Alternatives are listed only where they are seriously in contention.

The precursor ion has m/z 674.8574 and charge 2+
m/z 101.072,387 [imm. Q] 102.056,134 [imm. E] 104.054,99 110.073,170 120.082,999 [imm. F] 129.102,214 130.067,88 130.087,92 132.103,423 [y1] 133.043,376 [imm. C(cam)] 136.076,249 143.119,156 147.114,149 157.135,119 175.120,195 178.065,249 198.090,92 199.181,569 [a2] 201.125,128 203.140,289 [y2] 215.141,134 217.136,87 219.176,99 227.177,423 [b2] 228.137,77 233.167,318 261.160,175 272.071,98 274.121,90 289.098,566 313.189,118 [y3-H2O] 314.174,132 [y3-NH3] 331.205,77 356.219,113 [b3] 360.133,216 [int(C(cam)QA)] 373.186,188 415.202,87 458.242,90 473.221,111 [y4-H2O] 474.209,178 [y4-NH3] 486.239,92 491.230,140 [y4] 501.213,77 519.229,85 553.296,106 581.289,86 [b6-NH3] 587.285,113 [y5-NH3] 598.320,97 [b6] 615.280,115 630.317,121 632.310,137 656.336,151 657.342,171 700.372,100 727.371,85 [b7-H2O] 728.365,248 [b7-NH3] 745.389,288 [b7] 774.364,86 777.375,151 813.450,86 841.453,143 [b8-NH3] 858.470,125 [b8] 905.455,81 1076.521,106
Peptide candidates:
1) LLEAGNFIC(cam)QAL | very high, 99%
Chemical formula: C60H97N15O18S | Bond coverage: 7 of 11 | Protein: Hydroxymethylglutaryl-CoA lyase, mitochondrial (HMGCL, P35914) | Protein positions: 299-310 | Observed mass: 1347.700 Da | Order taken from the database: A4-N6, C9-Q10

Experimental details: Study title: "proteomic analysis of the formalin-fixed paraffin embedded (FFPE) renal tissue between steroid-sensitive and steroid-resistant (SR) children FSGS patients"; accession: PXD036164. Taxonomy: Homo sapiens. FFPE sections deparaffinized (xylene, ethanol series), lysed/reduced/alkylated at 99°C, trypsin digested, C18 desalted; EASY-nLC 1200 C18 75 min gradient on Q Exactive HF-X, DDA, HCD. Conditions of this sample: material: kidney biopsy, formalin-fixed paraffin-embedded; clinical group: focal segmental glomerulosclerosis (children). The digestion used trypsin. Fragmentation technique: HCD.